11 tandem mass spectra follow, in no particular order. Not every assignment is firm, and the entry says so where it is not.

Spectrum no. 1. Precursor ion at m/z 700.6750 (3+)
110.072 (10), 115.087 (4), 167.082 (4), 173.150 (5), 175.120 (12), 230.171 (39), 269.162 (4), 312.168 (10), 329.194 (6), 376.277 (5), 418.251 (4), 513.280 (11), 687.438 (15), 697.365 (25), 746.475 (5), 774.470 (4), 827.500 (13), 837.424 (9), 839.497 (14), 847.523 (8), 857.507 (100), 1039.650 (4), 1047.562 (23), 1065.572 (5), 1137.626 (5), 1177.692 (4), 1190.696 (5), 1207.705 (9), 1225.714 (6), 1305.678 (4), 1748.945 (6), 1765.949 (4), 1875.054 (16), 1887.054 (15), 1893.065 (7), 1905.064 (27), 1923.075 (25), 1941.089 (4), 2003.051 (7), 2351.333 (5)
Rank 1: [TMT6plex]-STLRST[Phospho]PLAS[Phospho]PSPSPGR [very likely]
Order not shown by the fragments: S1-T2, L3-R4, T6-S10, P11-S12, P13-S14, P15-G16
Peaks accounted for: {"175.12": "y_1", "329.19": "y_3", "513.28": "y_5", "697.37": "y_7", "418.25": "b_2", "687.44": "b_4", "774.47": "b_5", "312.17": "y_3-NH3", "837.42": "y_9-H3PO4", "1047.56": "y_11-H3PO4", "857.51": "b_6-H3PO4", "1305.68": "b_10-H3PO4", "746.48": "a_5", "230.17": "cleaved tag"}

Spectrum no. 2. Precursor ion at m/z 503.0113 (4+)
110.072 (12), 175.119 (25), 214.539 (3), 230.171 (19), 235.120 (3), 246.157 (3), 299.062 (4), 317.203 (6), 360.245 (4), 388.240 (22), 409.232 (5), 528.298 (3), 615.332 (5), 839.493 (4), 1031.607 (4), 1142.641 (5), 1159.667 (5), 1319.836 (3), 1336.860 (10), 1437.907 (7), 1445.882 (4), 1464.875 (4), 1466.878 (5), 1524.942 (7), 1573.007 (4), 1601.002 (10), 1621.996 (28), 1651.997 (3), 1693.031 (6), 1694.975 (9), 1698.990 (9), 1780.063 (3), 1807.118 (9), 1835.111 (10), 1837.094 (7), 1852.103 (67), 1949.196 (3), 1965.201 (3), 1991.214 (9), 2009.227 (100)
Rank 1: [TMT6plex]-SAS[Phospho]ASHQADIK[TMT6plex]EAR [likely] / [TMT6plex]-SASAS[Phospho]HQADIK[TMT6plex]EAR [long shot]
Peaks accounted for for the leading candidate: {"175.12": "y_1", "246.16": "y_2", "1031.61": "y_7", "1159.67": "y_8", "317.20": "b_1", "388.24": "b_2", "1142.64": "y_8-NH3", "528.30": "b_4-H3PO4", "615.33": "b_5-H3PO4", "360.25": "a_2", "110.07": "Imm-H", "230.17": "cleaved tag"}

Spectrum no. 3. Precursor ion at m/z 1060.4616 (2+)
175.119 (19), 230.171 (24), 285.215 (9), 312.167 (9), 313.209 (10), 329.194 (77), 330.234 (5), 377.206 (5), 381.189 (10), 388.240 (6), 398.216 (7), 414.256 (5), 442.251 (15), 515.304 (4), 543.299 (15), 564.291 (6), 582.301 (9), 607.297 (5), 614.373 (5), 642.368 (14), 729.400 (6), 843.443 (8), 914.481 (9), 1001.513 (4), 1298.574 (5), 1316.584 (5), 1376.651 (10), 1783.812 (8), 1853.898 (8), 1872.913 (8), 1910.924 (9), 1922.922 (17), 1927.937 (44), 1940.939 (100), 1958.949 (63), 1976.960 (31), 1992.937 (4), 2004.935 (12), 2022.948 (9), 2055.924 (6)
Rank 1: [TMT6plex]-M[Oxidation]ETVSNASSSSNPSS[Phospho]PGR [very likely]
Order not shown by the fragments: E2-T3, V4-S15, P16-G17
Peaks accounted for: {"175.12": "y_1", "329.19": "y_3", "377.21": "b_1", "607.30": "b_3", "312.17": "y_3-NH3", "398.22": "y_4-H3PO4", "582.30": "y_6-H3PO4", "1316.58": "y_14-H3PO4", "442.25": "b_2-CH4SO", "543.30": "b_3-CH4SO", "642.37": "b_4-CH4SO", "729.40": "b_5-CH4SO", "843.44": "b_6-CH4SO", "914.48": "b_7-CH4SO", "1001.51": "b_8-CH4SO", "1376.65": "b_12-CH4SO", "230.17": "cleaved tag"}

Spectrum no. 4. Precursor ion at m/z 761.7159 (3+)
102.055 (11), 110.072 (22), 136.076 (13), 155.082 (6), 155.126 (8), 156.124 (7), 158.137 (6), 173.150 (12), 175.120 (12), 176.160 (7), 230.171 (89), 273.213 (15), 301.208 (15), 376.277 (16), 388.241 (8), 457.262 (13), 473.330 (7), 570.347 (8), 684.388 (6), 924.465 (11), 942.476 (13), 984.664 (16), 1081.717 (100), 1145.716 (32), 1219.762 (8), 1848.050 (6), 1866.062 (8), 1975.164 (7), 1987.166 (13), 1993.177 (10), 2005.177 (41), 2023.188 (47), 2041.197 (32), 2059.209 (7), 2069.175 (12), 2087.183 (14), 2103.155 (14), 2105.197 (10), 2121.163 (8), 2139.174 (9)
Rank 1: [TMT6plex]-ASS[Phospho]LSESS[Phospho]PPK[TMT6plex]AM[Oxidation]K[TMT6plex] [toss-up] / [TMT6plex]-ASS[Phospho]LS[Phospho]ESSPPK[TMT6plex]AM[Oxidation]K[TMT6plex] [long shot] / [TMT6plex]-ASS[Phospho]LSES[Phospho]SPPK[TMT6plex]AM[Oxidation]K[TMT6plex] [long shot] / [TMT6plex]-ASSLS[Phospho]ESS[Phospho]PPK[TMT6plex]AM[Oxidation]K[TMT6plex] [long shot]
Peaks accounted for for the leading candidate: {"376.28": "y_1", "1145.72": "y_6", "301.21": "b_1", "388.24": "b_2", "984.66": "y_5-CH4SO", "1081.72": "y_6-CH4SO", "457.26": "b_3-H3PO4", "570.35": "b_4-H3PO4", "273.21": "a_1", "102.06": "Imm-E", "230.17": "cleaved tag"}

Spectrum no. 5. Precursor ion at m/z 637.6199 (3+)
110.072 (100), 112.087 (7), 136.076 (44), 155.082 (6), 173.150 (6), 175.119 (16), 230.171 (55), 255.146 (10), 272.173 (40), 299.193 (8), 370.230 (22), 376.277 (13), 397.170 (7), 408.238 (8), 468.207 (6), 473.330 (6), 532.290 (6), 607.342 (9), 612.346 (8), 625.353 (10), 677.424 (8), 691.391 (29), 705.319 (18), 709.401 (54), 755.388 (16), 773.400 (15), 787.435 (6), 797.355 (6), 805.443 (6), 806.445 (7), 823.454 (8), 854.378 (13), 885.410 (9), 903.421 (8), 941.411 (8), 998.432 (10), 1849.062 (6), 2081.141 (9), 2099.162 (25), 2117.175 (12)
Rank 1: [TMT6plex]-S[Phospho]APASPTHPGLM[Oxidation]S[Phospho]PR [toss-up] / [TMT6plex]-S[Phospho]APASPT[Phospho]HPGLM[Oxidation]SPR [toss-up] / [TMT6plex]-S[Phospho]APAS[Phospho]PTHPGLM[Oxidation]SPR [long shot]
Peaks accounted for for the leading candidate: {"175.12": "y_1", "272.17": "y_2", "397.17": "b_1", "468.21": "b_2", "255.15": "y_2-NH3", "755.39": "y_7-H3PO4", "370.23": "b_2-H3PO4", "625.35": "b_5-H3PO4", "705.32": "b_5-H2O", "823.45": "b_7-H3PO4", "903.42": "b_7-H2O", "110.07": "Imm-H", "112.09": "Imm-R-NH3", "230.17": "cleaved tag"}

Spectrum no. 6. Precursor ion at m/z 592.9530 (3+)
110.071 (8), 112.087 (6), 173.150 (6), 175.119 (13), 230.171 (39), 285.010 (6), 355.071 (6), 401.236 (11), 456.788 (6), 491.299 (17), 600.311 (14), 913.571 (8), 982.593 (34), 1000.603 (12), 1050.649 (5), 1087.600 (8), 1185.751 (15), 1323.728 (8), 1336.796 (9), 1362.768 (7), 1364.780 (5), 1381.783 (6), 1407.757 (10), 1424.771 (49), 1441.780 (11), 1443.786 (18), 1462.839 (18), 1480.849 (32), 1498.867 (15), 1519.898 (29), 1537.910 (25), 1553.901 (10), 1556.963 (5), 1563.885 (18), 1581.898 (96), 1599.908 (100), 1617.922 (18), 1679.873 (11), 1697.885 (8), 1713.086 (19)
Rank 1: [TMT6plex]-GGGPGK[TMT6plex]S[Phospho]PTRGS[Phospho]T [toss-up] / [TMT6plex]-GGGPGK[TMT6plex]S[Phospho]PT[Phospho]RGST [long shot] / [TMT6plex]-GGGPGK[TMT6plex]S[Phospho]PTRGST[Phospho] [long shot]
Peaks accounted for for the leading candidate: {"401.24": "b_3", "456.79": "b_6²⁺", "600.31": "y_6-H3PO4", "491.30": "b_7-H3PO4²⁺", "112.09": "Imm-R-NH3", "230.17": "cleaved tag"}

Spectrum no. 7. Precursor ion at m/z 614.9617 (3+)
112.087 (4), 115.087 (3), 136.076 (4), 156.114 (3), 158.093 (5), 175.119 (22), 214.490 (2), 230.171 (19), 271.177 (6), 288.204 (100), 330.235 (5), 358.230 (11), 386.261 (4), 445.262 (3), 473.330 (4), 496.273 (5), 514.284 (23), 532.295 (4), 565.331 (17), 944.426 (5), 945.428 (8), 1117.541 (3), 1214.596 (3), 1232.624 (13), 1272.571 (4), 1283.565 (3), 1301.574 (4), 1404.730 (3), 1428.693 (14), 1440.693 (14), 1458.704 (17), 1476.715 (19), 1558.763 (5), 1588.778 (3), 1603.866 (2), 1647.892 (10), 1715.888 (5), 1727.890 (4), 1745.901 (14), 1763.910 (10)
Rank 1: [TMT6plex]-QSS[Phospho]PPRNNYSDLR [likely] / [TMT6plex]-QSSPPRNNY[Phospho]SDLR [long shot] / [TMT6plex]-QSSPPRNNYS[Phospho]DLR [long shot]
Peaks accounted for for the leading candidate: {"175.12": "y_1", "288.20": "y_2", "358.23": "b_1", "445.26": "b_2", "158.09": "y_1-NH3", "271.18": "y_2-NH3", "1117.54": "y_9-NH3", "1214.60": "y_10-NH3", "514.28": "b_3-H3PO4", "945.43": "b_6-NH3", "330.24": "a_1", "112.09": "Imm-R-NH3", "136.08": "Imm-Y", "230.17": "cleaved tag"}

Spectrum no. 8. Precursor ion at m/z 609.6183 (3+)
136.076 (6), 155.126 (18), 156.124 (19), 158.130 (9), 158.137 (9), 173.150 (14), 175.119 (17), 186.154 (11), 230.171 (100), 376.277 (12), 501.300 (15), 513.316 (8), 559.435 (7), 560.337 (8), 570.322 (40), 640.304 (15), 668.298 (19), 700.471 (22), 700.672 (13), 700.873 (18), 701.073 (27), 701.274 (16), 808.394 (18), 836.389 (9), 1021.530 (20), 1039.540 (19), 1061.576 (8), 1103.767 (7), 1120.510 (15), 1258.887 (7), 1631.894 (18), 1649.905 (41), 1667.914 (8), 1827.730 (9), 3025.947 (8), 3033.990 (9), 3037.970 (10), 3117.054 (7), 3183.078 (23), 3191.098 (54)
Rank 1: [TMT6plex]-DRS[Phospho]PAAET[Phospho]PPLQR [very likely]
Order not shown by the fragments: D1-R2, P4-A5, A6-P9, P10-Q12
Peaks accounted for: {"175.12": "y_1", "513.32": "y_4", "501.30": "b_2", "668.30": "b_3", "836.39": "b_5", "1061.58": "y_10-H3PO4", "570.32": "b_3-H3PO4", "640.30": "a_3", "808.39": "a_5", "230.17": "cleaved tag"}

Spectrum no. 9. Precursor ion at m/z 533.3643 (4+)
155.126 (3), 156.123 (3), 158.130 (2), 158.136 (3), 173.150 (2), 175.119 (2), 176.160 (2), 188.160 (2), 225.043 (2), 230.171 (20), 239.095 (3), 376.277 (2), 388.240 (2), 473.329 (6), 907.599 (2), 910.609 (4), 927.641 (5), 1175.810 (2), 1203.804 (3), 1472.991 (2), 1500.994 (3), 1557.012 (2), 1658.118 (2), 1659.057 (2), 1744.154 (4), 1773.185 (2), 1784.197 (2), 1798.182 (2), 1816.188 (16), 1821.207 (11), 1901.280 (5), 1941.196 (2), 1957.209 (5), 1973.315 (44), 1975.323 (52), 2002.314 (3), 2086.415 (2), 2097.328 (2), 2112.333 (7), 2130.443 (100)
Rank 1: [TMT6plex]-AK[TMT6plex]STK[TMT6plex]PK[TMT6plex]PK[TMT6plex] [very likely]
Order not shown by the fragments: A1-K2, S3-K5, P6-K7
Peaks accounted for: {"376.28": "y_1", "473.33": "y_2", "927.64": "y_4", "1472.99": "y_7", "1203.80": "b_5", "1658.12": "b_7", "910.61": "y_4-NH3", "1175.81": "a_5", "2130.44": "parent", "230.17": "cleaved tag"}

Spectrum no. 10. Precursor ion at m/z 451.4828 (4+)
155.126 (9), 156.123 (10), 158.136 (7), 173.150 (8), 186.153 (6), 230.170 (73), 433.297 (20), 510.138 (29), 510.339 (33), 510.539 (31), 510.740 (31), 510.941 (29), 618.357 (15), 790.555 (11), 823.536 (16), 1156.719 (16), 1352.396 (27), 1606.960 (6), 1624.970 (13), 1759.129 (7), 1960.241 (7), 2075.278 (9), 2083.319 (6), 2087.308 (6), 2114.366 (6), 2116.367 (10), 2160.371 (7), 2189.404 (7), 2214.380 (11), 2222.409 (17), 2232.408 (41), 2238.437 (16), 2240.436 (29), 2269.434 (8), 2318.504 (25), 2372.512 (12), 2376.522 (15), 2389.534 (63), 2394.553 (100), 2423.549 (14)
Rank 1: [TMT6plex]-RYS[Phospho]PS[Phospho]PPPK[TMT6plex]R [toss-up]
Peaks accounted for: {"823.54": "y_5", "618.36": "b_3-H3PO4", "230.17": "cleaved tag"}

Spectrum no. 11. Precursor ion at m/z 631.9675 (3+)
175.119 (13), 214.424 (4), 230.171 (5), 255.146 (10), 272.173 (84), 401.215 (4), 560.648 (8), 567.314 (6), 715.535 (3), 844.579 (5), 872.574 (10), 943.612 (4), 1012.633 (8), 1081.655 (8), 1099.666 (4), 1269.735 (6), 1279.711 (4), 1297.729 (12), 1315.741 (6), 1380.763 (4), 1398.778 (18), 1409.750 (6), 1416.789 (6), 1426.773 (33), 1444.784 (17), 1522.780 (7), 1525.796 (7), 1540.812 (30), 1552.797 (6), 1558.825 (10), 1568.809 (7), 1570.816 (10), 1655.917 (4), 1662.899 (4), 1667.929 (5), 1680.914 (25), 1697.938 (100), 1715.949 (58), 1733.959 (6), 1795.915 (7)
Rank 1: [TMT6plex]-RK[TMT6plex]EAS[Phospho]SS[Phospho]EEPR [toss-up] / [TMT6plex]-RK[TMT6plex]EASS[Phospho]S[Phospho]EEPR [toss-up] / [TMT6plex]-RK[TMT6plex]EAS[Phospho]S[Phospho]SEEPR [long shot]
Peaks accounted for for the leading candidate: {"175.12": "y_1", "272.17": "y_2", "401.22": "y_3", "872.57": "b_3", "943.61": "b_4", "255.15": "y_2-NH3", "1012.63": "b_5-H3PO4", "1099.67": "b_6-H3PO4", "715.54": "a_2", "844.58": "a_3", "230.17": "cleaved tag"}

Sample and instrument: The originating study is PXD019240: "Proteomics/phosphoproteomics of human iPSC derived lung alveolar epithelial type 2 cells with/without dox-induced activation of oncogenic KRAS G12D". Species: Homo sapiens. Proteins were cut into peptides with trypsin. Data were collected on Q Exactive HF-X. Peaks come from MaxQuant's processed lists, in which most multiply charged fragments are given as 1+.